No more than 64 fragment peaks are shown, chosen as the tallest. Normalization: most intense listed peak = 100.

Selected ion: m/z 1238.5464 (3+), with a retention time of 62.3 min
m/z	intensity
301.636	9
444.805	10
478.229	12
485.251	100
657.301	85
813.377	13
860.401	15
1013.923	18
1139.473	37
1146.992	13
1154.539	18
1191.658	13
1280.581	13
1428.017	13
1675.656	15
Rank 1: GPQGHQGPAGPP(ox)GP(ox)PGP(ox)PGPPGVSGGGYDFGYDGDFYR, 5%; or GP(ox)QGHQGPAGPPGPP(ox)GP(ox)PGPPGVSGGGYDFGYDGDFYR, 5%; or GP(ox)QGHQGPAGPPGP(ox)PGPP(ox)GPPGVSGGGYDFGYDGDFYR, 5%; or GP(ox)QGHQGPAGPPGP(ox)PGPPGPP(ox)GVSGGGYDFGYDGDFYR, 5%
Same sequence; the site is what is uncertain.
Explained peaks for the first candidate: internal PP(ox)GP(ox)P at 478.23; y3 at 485.25; y5 at 657.30; b9-NH3 at 813.38; y9 at 1139.47; y22^2 at 1146.99; b13 at 1154.54; y25^2 at 1280.58; y15 at 1675.66

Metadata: Sampled organism(s): Homo sapiens. Cryo-milled skin was extracted step-wise into a cellular fraction (NaCl/CHAPS), a soluble ECM fraction (chaotrope) and an insoluble ECM fraction (CNBr digest). Each fraction was digested by FASP with trypsin and analysed by nanoLC C18 120-min gradient on an LTQ Orbitrap Velos with top-20 CID. Experimental condition: material: skin, forearm (sun-exposed); extract: insoluble ECM fraction (CNBr digest). The sample was digested using trypsin. Acquisition instrument: LTQ Orbitrap Velos.